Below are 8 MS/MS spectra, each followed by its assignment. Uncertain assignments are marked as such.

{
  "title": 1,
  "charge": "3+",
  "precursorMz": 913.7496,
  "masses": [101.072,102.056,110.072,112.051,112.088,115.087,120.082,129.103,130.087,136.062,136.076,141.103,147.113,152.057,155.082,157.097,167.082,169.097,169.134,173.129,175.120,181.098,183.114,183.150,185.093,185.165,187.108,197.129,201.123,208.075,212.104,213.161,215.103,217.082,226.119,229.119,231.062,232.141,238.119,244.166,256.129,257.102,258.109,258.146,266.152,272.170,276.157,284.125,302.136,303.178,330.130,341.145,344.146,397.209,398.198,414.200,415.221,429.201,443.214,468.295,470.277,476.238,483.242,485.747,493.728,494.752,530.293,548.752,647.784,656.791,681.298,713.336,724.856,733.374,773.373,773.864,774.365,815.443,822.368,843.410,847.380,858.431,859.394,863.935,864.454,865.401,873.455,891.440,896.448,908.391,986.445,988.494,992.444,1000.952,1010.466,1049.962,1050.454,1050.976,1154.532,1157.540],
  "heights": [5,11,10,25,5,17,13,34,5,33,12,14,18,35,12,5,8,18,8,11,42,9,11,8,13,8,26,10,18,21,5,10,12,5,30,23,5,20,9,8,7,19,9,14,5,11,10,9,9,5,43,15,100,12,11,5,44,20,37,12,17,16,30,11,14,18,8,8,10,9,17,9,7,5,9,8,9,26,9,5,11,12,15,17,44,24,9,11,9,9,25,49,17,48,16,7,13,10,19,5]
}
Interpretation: IDPQDATGKDVS(ph)DSELPGTSAVAEEK
Chance of being right: 40%
Other possibilities: IDPQDATGKDVSDS(ph)ELPGTSAVAEEK, probability 30%; IDPQDAT(ph)GKDVSDSELPGTSAVAEEK, probability 20%
Protein's organism: Neurospora crassa
Fragment annotation for the first candidate:
101.072: immonium Q
102.056: immonium E
129.103: y1-18
130.087: y1-17
147.113: y1
201.123: a2
229.119: b2
258.146: y2-18
276.157: y2
476.238: y4
485.747: y10-18^2
494.752: y10^2
733.374: y7
891.440: y9
988.494: y10

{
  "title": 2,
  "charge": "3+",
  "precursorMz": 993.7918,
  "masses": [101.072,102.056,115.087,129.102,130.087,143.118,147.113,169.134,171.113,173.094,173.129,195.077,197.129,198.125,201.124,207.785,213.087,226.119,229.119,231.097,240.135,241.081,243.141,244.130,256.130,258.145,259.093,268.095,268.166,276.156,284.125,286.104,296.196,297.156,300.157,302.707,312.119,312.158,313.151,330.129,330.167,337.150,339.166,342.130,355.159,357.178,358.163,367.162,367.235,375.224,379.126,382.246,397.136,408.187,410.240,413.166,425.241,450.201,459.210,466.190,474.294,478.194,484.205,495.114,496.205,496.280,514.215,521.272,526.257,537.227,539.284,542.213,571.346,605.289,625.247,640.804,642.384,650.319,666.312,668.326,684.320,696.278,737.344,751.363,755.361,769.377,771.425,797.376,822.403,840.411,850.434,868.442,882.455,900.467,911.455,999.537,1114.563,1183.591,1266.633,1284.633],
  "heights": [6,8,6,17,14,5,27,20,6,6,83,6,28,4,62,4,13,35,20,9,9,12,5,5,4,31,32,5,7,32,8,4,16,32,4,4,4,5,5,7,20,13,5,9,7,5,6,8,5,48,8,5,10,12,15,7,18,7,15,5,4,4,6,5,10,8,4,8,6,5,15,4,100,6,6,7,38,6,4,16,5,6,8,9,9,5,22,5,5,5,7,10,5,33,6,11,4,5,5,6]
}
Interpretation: TVEEPQALEETAAVETS(ph)DVEEAPVVEK
Chance of being right: 50%
Other possibilities: TVEEPQALEET(ph)AAVETSDVEEAPVVEK, probability 25%; TVEEPQALEETAAVET(ph)SDVEEAPVVEK, probability 20%
Protein's organism: Neurospora crassa
Fragment annotation for the first candidate:
101.072: immonium Q
102.056: immonium E
129.102: y1-18
130.087: y1-17
143.118: int(AV-28)
147.113: y1
169.134: int(PV-28)
171.113: int(AV)
173.094: int(TA)
173.129: a2
197.129: int(PV)
198.125: int(PQ-28)
201.124: b2
213.087: int(ET-18)
226.119: int(PQ)
229.119: int(VE)
231.097: int(ET)
241.081: int(EE-18)
244.130: int(TAA)
258.145: y2-18
259.093: int(EE)
268.166: int(APV)
276.156: y2
296.196: int(PVV)
297.156: int(PQA)
300.157: int(AVE)
312.119: int(EEA-18)
312.158: b3-18
330.129: int(EEA)
330.167: b3
337.150: int(EPQ-18)
355.159: int(EPQ)
358.163: int(VEE)
367.235: int(APVV)
375.224: y3
410.240: int(PQAL)
425.241: int(PVVE)
459.210: b4
474.294: y4
484.205: int(EEPQ)
539.284: int(PQALE)
571.346: y5
642.384: y6
666.312: b6-18
668.326: int(PQALEE)
684.320: b6
737.344: b7-18
755.361: b7
771.425: y7
850.434: b8-18
868.442: b8
882.455: y8-18
900.467: y8
999.537: y9
1114.563: y10
1183.591: y11-98
1284.633: y12-98

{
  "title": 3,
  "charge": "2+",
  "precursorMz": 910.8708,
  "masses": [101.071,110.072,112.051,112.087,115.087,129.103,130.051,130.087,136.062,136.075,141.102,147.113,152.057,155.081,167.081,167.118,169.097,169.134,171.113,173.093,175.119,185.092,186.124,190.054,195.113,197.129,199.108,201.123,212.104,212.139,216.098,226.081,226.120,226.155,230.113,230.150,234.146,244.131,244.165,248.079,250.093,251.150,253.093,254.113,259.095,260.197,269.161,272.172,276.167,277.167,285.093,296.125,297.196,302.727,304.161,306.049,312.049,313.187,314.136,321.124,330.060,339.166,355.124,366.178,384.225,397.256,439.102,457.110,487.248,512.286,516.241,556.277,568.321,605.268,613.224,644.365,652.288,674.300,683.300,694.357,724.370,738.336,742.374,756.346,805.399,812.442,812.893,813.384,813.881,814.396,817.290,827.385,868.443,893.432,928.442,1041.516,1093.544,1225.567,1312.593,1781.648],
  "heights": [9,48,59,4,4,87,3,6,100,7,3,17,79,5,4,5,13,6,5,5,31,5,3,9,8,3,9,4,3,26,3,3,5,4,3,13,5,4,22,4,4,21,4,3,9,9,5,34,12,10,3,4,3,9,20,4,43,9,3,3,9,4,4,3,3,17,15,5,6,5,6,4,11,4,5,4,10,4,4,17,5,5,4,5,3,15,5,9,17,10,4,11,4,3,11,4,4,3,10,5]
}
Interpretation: KTT(ph)SDS(ph)LTAEDDHLK
Chance of being right: 70%
Other possibilities: KTTS(ph)DS(ph)LTAEDDHLK, probability 10%; KTT(ph)S(ph)DSLTAEDDHLK, probability 10%; KT(ph)TSDS(ph)LTAEDDHLK, probability 10%
Protein's organism: Neurospora crassa
Fragment annotation for the first candidate:
110.072: immonium H
129.103: y1-18
130.087: y1-17
147.113: y1
212.139: b2-18
230.150: b2
260.197: y2
313.187: b3-98
397.256: y3
512.286: y4
613.224: b5
738.336: y6-18
756.346: y6
827.385: y7
928.442: y8
1041.516: y9
1225.567: y11-98
1312.593: y12-98

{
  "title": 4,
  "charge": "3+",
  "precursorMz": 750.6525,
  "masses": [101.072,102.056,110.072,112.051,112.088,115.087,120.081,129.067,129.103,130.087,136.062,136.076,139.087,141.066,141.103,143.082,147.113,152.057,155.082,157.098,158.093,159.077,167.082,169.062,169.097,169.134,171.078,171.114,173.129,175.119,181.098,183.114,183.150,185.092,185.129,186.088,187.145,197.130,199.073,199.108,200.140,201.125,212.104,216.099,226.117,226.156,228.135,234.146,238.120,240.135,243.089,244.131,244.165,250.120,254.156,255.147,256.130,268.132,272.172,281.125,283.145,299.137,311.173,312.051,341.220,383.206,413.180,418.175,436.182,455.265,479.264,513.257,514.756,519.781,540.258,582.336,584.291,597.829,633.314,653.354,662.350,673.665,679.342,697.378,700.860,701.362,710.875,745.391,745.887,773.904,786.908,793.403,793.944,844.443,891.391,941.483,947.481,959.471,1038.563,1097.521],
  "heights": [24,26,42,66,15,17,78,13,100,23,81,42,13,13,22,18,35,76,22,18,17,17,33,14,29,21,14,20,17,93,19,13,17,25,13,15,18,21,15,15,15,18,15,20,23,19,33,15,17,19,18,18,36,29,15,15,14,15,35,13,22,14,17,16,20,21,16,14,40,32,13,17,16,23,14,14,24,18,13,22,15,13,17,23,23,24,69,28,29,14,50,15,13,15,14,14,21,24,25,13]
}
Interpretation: (pyro)-QGES(ph)PTS(ph)PERPPFLASNHR
Chance of being right: 90%
Other possibilities: (pyro)-QGESPT(ph)S(ph)PERPPFLASNHR, probability 5%
Modifications: cyclisation to pyroglutamate on the N-terminus, phosphorylation on S4 and phosphorylation on S7
Mass error: +2.4 ppm
Protein's organism: Neurospora crassa
Fragment annotation for the first candidate:
101.072: immonium Q
102.056: immonium E
110.072: immonium H
112.088: immonium R-17
120.081: immonium F
141.066: a2
158.093: y1-17
169.062: b2
175.119: y1
383.206: int(PER)
455.265: int(PPFL)
513.257: y4
519.781: y9^2
584.291: y5
597.829: y10^2
653.354: y11-18^2
662.350: y11^2
697.378: y6
710.875: y12^2
745.391: y13-98^2
745.887: y13-98^2 isotope
844.443: y7
941.483: y8
1038.563: y9

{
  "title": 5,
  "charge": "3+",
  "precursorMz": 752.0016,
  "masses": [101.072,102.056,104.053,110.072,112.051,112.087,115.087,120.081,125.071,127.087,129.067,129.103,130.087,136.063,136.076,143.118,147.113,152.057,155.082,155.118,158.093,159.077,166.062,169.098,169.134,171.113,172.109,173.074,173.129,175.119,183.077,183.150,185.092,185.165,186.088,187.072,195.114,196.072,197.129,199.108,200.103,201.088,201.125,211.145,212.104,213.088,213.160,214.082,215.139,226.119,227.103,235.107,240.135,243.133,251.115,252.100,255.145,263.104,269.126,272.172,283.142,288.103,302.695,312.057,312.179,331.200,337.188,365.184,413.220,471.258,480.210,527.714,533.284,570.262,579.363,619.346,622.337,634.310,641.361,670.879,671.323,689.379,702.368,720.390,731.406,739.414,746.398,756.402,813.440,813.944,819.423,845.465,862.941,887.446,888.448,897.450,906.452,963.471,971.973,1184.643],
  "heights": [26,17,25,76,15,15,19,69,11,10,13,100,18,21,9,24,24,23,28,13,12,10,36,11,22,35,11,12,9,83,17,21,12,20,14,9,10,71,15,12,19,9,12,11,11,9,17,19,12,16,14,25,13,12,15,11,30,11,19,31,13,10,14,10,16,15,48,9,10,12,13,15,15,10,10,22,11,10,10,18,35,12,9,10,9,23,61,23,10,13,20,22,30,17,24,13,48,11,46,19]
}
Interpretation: GS(ph)SMSSC(cam)HRPELVGGVFNPR
Chance of being right: 50%
Other possibilities: GSS(ph)MSSC(cam)HRPELVGGVFNPR, probability 50%
Protein's organism: Neurospora crassa
Fragment annotation for the first candidate:
102.056: immonium E
104.053: immonium M
110.072: immonium H
112.087: immonium R-17
120.081: immonium F
158.093: y1-17
175.119: y1
214.082: b3-98
255.145: y2-17
272.172: y2
312.057: b3
365.184: y7-17^2
471.258: y9-17^2
533.284: y4
670.879: y12^2
689.379: y6
739.414: y13^2
746.398: y7
819.423: y14^2
845.465: y8
862.941: y15^2
897.450: y16-18^2
906.452: y16^2
963.471: y17-17^2
971.973: y17^2
1184.643: y11

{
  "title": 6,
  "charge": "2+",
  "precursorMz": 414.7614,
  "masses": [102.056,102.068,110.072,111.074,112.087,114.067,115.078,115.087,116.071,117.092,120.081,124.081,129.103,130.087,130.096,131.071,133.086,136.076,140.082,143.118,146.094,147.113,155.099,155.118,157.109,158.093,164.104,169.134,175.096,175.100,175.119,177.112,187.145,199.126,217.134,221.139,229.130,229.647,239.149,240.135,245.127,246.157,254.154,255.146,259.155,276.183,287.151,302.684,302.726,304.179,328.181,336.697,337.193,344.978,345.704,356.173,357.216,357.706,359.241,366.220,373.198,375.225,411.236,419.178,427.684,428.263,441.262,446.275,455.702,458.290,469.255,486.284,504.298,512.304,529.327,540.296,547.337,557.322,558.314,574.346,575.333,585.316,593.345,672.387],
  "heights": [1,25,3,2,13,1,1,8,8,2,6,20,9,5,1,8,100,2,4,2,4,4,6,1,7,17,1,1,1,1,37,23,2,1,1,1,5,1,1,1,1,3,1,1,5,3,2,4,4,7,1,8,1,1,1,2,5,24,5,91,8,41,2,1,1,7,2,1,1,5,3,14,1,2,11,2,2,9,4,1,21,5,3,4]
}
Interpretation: KARNLAR
Chance of being right: 85%
Modifications: none
Mass error: -0.9 ppm
Protein's organism: Neurospora crassa
Fragment annotation:
112.087: immonium R-17
157.109: y1-18
158.093: y1-17
175.119: y1
229.130: y2-17
246.157: y2
359.241: y3

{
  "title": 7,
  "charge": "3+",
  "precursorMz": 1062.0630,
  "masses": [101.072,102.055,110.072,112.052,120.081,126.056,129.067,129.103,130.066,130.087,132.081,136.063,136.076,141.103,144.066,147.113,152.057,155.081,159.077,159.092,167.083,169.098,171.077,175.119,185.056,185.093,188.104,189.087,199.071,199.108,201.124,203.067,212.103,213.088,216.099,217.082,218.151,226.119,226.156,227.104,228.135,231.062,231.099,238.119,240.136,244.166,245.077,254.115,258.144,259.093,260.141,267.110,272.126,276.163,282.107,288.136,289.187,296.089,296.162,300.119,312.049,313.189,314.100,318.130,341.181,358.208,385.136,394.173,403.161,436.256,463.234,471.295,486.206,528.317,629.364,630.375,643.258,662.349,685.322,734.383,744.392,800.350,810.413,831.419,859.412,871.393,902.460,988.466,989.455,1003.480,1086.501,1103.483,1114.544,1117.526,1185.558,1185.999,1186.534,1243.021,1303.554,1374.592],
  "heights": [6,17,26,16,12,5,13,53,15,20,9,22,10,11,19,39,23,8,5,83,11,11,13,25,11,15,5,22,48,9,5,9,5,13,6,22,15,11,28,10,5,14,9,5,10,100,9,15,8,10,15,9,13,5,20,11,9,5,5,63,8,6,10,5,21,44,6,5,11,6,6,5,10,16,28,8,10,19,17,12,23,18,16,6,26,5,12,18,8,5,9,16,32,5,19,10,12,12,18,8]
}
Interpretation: DTTWDGGLRDADAES(ph)DS(ph)EDEDDTGLNPK
Chance of being right: 99%
Modifications: phosphorylation on S15 and phosphorylation on S17
Mass error: -1.3 ppm
Protein's organism: Neurospora crassa
Fragment annotation:
102.055: immonium E
129.103: y1-18
130.087: y1-17
147.113: y1
159.077: int(TG)
159.092: immonium W
189.087: a2
199.071: b2-18
203.067: int(DD-28)
212.103: int(NP)
217.082: b2
226.156: y2-18
228.135: int(LN)
231.062: int(DD)
244.166: y2
245.077: int(ED)
260.141: int(TW-28)
288.136: int(TW)
300.119: b3-18
318.130: b3
341.181: y3-17
358.208: y3
403.161: int(TWD)
471.295: y4
486.206: b4-18
528.317: y5
629.364: y6
744.392: y7
859.412: y8
988.466: y9
1103.483: y10
1303.554: b12
1374.592: b13

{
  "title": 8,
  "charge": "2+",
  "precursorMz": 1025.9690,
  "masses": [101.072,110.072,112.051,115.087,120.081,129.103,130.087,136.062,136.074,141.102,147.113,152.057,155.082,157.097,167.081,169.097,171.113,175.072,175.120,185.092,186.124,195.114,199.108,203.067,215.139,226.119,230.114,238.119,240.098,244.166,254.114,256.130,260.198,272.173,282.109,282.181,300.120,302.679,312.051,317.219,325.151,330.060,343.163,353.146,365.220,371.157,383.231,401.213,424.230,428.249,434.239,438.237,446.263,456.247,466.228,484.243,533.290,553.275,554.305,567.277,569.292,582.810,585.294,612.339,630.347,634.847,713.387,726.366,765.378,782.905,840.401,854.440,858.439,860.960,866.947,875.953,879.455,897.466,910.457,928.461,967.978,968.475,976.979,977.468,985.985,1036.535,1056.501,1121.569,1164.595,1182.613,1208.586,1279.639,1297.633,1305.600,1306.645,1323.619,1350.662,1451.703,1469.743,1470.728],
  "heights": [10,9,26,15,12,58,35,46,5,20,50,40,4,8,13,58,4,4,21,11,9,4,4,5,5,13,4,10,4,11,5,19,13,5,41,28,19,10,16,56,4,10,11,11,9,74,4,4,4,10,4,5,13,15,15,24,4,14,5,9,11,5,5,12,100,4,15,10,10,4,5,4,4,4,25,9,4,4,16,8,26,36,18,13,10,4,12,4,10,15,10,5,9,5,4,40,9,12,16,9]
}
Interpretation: DSPALTADERPST(ph)PSEGLK
Chance of being right: 90%
Other possibilities: DSPALTADERPS(ph)TPSEGLK, probability 10%
Modifications: phosphorylation on T13
Mass error: -1.0 ppm
Protein's organism: Neurospora crassa
Fragment annotation for the first candidate:
129.103: y1-18
130.087: y1-17
141.102: int(PA-28)
147.113: y1
157.097: int(SP-28)
167.081: int(SP-18)
169.097: int(PA)
171.113: int(GL)
175.072: a2
185.092: int(SP)
203.067: b2
215.139: int(LT)
238.119: int(SPA-18)
256.130: int(SPA)
260.198: y2
282.109: b3-18
282.181: int(PAL)
300.120: b3
317.219: y3
343.163: a4
353.146: b4-18
371.157: b4
383.231: int(PALT)
428.249: y4-18
446.263: y4
456.247: a5
466.228: b5-18
484.243: b5
533.290: y5
567.277: b6-18
569.292: int(PALTAD)
585.294: b6
612.339: y6-18
630.347: y6
713.387: y7-98
875.953: y17-98^2
897.466: y9-98
976.979: p-98^2
1056.501: b10
1182.613: y11-98
1297.633: y12-98
1323.619: b13-98
1469.743: y14-98

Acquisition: The origin of the sample is Neurospora crassa. The sample was digested using trypsin. Data were collected on Q Exactive.